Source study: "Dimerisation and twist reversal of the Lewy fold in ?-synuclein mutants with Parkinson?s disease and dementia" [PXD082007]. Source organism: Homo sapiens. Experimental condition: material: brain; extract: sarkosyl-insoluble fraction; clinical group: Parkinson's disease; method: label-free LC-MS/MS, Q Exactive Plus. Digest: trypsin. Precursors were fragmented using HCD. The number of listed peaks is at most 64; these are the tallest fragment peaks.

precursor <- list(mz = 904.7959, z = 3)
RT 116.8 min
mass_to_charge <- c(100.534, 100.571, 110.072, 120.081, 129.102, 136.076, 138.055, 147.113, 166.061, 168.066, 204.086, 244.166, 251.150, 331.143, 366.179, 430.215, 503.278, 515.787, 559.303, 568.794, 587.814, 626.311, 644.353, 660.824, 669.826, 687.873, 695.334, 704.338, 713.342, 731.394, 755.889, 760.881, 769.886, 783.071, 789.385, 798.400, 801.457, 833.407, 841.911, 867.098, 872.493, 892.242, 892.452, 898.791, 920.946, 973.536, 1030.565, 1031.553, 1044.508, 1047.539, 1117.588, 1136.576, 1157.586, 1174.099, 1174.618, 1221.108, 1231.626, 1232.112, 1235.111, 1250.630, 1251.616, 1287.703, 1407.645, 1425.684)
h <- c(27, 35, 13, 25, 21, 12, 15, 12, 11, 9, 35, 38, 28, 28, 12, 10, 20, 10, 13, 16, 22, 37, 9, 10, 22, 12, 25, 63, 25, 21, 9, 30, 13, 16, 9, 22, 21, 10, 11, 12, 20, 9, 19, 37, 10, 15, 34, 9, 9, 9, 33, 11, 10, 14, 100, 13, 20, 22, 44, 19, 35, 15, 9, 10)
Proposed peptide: IHDLREQLMN[Deamidated]SSLGSGTASLRSNPK, probability 0.99
Modified residues: deamidation on N10
Molecular formula: C112H190N36O40S
Monoisotopic mass: 2711.3661 Da
Precursor mass error: -0.1 ppm
Matched intensity: 74%
From protein: Disks large homolog 4 (DLG4, P78352)
Position in protein: 404-428
Precursor neutral mass: 2711.366 Da
Order not shown by the fragments: L4-Q7, S19-N23
Marked peaks: y1 (147.113), y2 (244.166), y7 (801.457), y8 (872.493), y9 (973.536), y10 (1030.565), y10 2+ (515.787), y11 (1117.588), y11 2+ (559.303), y12 (1174.618), y12 2+ (587.814), y13 (1287.703), y13 2+ (644.353), y14 2+ (687.873), y15 2+ (731.394), y22 2+ (1174.099), y22 3+ (783.071), y23 2+ (1231.626), y24 3+ (867.098), b2 (251.150), b3 (366.179), b7 (892.452), b8 2+ (503.278), b9 (1136.576), b9 2+ (568.794), b10 (1251.616), b10 2+ (626.311), b11 2+ (669.826), b12 (1425.684), b12 2+ (713.342), b13 2+ (769.886), b14 2+ (798.400), b15 2+ (841.911), b17 2+ (920.946), b23 2+ (1235.111), y1-H2O (129.102), y12-NH3 (1157.586), b11-H2O 2+ (660.824), b12-H2O 2+ (704.338), b13-H2O 2+ (760.881), b14-H2O 2+ (789.385), b15-NH3 2+ (833.407), precursor-H2O 3+ (898.791), imm. H (110.072)